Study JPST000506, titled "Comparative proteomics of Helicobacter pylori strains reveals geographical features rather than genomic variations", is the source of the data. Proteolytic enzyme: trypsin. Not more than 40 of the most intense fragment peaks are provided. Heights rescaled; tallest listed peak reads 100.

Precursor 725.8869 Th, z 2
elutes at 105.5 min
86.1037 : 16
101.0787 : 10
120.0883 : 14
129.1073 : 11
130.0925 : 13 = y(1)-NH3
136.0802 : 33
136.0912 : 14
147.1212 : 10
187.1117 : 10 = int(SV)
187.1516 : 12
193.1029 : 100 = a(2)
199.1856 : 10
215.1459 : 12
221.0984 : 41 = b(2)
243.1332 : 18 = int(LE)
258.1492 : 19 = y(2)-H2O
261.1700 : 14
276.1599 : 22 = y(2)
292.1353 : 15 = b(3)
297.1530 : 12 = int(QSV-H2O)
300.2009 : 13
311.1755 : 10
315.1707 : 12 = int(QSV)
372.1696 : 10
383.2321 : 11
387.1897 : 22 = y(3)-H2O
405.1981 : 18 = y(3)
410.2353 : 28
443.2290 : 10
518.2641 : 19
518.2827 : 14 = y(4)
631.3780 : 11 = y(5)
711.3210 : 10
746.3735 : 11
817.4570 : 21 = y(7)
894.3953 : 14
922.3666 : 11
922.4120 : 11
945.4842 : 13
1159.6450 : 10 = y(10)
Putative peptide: GYATLQSVILEEK
Chance of being right: 99%
Modified residues: none
Elemental formula: C65H107N15O22
Theoretical neutral mass: 1449.7715 Da
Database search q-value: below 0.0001